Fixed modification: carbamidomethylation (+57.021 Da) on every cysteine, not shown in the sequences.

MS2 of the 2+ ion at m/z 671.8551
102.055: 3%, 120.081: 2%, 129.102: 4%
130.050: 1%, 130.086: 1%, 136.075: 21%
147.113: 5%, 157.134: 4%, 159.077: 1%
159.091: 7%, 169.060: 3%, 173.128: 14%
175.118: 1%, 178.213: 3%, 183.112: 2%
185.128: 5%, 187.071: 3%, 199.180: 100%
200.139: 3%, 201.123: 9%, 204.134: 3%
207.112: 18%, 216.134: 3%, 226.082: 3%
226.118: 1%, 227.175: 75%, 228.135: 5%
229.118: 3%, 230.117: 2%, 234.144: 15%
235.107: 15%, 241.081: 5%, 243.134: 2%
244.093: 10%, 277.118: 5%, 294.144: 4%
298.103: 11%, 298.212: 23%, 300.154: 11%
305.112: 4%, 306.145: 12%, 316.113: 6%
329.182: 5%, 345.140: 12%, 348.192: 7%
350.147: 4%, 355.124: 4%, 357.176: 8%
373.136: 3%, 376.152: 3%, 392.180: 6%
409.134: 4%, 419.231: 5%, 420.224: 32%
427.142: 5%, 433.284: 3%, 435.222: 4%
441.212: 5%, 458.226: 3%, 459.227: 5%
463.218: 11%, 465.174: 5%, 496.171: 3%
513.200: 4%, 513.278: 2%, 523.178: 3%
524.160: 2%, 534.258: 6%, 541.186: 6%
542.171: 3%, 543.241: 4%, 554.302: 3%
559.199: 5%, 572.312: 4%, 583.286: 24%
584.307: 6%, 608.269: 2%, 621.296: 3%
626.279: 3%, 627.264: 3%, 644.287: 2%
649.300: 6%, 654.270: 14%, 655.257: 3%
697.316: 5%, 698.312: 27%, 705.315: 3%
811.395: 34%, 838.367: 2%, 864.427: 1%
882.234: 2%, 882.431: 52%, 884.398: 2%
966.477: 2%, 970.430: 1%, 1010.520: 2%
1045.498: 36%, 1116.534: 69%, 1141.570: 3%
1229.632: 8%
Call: LLAYALDYWSK
Probability: 99%
Runners-up: nothing close
Modified residues: none; Theoretical neutral mass: 1341.6969 Da; Precursor mass error: -0.9 ppm; Share of listed intensity explained: 70%; Bond coverage: 9 of 10; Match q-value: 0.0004; Neutral mass: 1341.696 Da
Peak labels: [(129.102, "y(1)-H2O"), (130.086, "y(1)-NH3"), (136.075, "imm(Y)"), (147.113, "y(1)"), (157.134, "int. LA-CO"), (159.091, "imm(W)"), (185.128, "int. LA"), (199.180, "a(2)"), (201.123, "int. LD-CO"), (207.112, "int. AY-CO"), (216.134, "y(2)-H2O"), (227.175, "b(2)"), (229.118, "int. LD"), (234.144, "y(2)"), (235.107, "int. AY"), (298.212, "b(3)"), (300.154, "int. ALD"), (306.145, "int. AYA"), (348.192, "int. LAY"), (350.147, "int. YW"), (392.180, "int. LDY"), (419.231, "int. LAYA"), (420.224, "y(3)"), (463.218, "int. YALD"), (465.174, "int. DYW"), (583.286, "y(4)"), (698.312, "y(5)"), (811.395, "y(6)"), (864.427, "y(7)-H2O"), (882.431, "y(7)"), (1045.498, "y(8)"), (1116.534, "y(9)")]

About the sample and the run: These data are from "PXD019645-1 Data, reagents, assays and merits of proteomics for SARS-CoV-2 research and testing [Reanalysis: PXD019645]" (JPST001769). The digest was prepared with trypsin. Instrument of acquisition: Orbitrap Fusion Lumos.